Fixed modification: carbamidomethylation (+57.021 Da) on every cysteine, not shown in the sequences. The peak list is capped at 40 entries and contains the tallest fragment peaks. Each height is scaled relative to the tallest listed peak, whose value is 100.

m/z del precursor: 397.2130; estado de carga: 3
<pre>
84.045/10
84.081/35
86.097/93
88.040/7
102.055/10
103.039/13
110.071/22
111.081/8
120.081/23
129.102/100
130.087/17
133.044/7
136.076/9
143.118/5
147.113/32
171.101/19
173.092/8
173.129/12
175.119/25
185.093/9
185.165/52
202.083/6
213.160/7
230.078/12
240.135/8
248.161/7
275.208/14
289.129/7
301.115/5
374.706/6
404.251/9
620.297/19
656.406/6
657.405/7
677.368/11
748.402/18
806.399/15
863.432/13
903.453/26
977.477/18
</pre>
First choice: LVNDACIEKK (99%)
Mods: only the fixed ones | Precursor mass error: -0.1 ppm | Explained intensity: 64% | Organism: Saccharomyces cerevisiae
Peak labels:
84.045  imm. E-H2O
84.081  imm. K-NH3
86.097  imm. L/I
88.040  imm. D
102.055  imm. E
129.102  y1-H2O
130.087  y1-NH3
133.044  imm. C(cam)
147.113  y1
185.165  a2
213.160  b2
275.208  y2
301.115  NDA internal
374.706  y6(2+)
404.251  y3
677.368  y5
748.402  y6
863.432  y7
977.477  y8

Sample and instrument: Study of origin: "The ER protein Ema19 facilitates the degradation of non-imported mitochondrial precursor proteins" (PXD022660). Species listed for the study: Chlamydomonas reinhardtii and Saccharomyces cerevisiae. Digestion protease: trypsin. Tandem mass spectra were obtained on Q Exactive HF. Where isotope peaks gave a fragment's charge, it was converted to its singly charged m/z.